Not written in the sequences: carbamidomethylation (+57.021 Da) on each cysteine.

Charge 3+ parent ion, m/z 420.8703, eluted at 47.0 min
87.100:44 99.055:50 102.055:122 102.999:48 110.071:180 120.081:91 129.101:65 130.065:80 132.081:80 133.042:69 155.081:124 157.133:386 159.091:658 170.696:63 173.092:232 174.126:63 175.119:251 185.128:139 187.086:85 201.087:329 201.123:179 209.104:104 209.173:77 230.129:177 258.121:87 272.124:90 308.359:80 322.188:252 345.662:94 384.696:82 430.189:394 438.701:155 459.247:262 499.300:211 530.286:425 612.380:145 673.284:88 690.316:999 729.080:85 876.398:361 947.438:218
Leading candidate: LAEAWCAHFR
Match confidence: secure
Calculated mass: 1259.5870 Da | Error: +1.7 ppm | Cleavages seen: 8 of 9 | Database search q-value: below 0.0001 | Protein: SWI2/SNF2 ISWI-like (AT hook) (TGME49_273870, S8F5C2) | Protein positions: 1210-1219 | Taxon: Toxoplasma gondii | Residues the ladder does not order: L1-A2
Ions assigned:
87.100 44 unassigned
99.055 50 unassigned
102.055 122 imm. E
102.999 48 unassigned
110.071 180 imm. H
120.081 91 imm. F
129.101 65 unassigned
130.065 80 unassigned
132.081 80 unassigned
133.042 69 imm. C(cam)
155.081 124 unassigned
157.133 386 a2
159.091 658 imm. W
170.696 63 unassigned
173.092 232 int. AE-CO
174.126 63 unassigned
175.119 251 y1
185.128 139 b2
187.086 85 unassigned
201.087 329 int. AE
201.123 179 unassigned
209.104 104 int. AH
209.173 77 unassigned
230.129 177 y3(2+)
258.121 87 unassigned
272.124 90 int. AEA
308.359 80 unassigned
322.188 252 y2
345.662 94 y5(2+)
384.696 82 unassigned
430.189 394 y6-NH3(2+)
438.701 155 y6(2+)
459.247 262 y3
499.300 211 unassigned
530.286 425 y4
612.380 145 unassigned
673.284 88 y5-NH3
690.316 999 y5
729.080 85 unassigned
876.398 361 y6
947.438 218 y7

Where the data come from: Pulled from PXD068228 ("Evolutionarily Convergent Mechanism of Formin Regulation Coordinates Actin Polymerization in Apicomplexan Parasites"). Biological source: Toxoplasma gondii ME49. Sample details: strain: ME49; extract: in-gel tryptic digest. Enzyme: trypsin. The mass spectrometer used for acquisition was Orbitrap Eclipse.